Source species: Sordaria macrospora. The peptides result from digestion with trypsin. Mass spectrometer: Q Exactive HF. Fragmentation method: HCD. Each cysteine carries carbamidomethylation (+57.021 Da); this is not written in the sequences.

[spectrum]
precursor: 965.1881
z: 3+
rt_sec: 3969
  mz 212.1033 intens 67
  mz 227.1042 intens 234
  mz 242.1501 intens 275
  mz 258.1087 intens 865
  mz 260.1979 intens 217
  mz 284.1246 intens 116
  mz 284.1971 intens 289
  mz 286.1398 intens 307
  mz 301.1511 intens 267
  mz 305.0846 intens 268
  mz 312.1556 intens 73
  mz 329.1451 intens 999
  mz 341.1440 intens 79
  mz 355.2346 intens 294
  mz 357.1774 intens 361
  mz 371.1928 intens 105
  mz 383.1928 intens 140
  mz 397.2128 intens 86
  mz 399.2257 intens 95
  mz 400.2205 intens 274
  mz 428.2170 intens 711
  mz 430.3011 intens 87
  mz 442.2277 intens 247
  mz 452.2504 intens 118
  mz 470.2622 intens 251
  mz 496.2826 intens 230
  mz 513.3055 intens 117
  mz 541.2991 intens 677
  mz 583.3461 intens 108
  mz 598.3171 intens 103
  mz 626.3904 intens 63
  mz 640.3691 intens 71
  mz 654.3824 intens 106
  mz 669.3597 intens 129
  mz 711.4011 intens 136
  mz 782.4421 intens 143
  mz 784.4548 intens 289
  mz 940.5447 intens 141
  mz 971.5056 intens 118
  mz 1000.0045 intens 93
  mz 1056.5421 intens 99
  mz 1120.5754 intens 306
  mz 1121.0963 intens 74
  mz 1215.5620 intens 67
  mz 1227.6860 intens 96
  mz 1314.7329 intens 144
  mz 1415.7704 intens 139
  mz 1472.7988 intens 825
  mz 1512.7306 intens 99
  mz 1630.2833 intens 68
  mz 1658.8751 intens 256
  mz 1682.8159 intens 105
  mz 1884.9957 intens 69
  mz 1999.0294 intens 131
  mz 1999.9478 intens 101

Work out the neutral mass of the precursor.
Evaluating 3 × (m/z − 1.00728) gives 2892.542 Da.

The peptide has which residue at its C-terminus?
Residue: lysine (K).

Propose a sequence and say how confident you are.
AADAVLLGAIGGPEWGTSSTVRPEQGLLK
Confidence: 99%
Lower-ranked matches: none found

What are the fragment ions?
  212.1033 int. GGP
  227.1042 int. PE
  242.1501 int. LGA
  258.1087 b3+
  260.1979 y2+
  284.1246 int. GPE
  284.1971 int. AVL
  286.1398 int. DAV
  301.1511 a4+
  329.1451 b4+
  341.1440 int. GGPE
  355.2346 int. LLGA
  357.1774 int. ADAV
  399.2257 int. DAVL
  400.2205 a5+
  428.2170 b5+
  430.3011 y4+
  513.3055 a6+
  541.2991 b6+
  654.3824 b7+
  711.4011 b8+
  782.4421 b9+
  784.4548 y7+
  940.5447 y8+
  971.5056 y18++
  1000.0045 y19++
  1056.5421 y20++
  1120.5754 y22++
  1227.6860 y11+
  1314.7329 y12+
  1415.7704 y13+
  1472.7988 y14+
  1658.8751 y15+
  1884.9957 y17+
  1999.0294 y19+

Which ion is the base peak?
For m/z 329.1451, the assignment is b4+: the first 4 residues (AADA), charge 1+.

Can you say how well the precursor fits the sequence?
Calc. m/z 965.1855, error +2.7 ppm.

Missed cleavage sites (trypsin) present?
No site was missed.